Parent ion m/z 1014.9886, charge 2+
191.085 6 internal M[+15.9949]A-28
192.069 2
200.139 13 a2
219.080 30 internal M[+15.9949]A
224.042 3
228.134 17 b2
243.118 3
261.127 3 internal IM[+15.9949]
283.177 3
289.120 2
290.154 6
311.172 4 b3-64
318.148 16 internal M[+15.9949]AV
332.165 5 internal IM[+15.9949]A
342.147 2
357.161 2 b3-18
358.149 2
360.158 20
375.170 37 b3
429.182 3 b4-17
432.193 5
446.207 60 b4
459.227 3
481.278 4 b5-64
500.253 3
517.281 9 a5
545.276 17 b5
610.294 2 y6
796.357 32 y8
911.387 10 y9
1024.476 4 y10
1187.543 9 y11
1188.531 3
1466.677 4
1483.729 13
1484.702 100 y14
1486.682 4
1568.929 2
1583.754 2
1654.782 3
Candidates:
#1 NIM[+15.9949]AVPTVYLN[+0.9840]GESFGSGR (99%)
PTMs: oxidation on M3 and deamidation on N11 | Matched intensity: 82% | Measured neutral mass: 2027.963 Da | Residues the ladder does not order: N1-I2, P6-V8, G12-E13, S14-R19

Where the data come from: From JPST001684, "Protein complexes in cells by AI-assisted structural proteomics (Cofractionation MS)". Biological source: Bacillus subtilis subsp. subtilis str. 168. Experimental condition: strain: 168. Proteins were cut into peptides with trypsin. The instrument in this experiment was Q Exactive.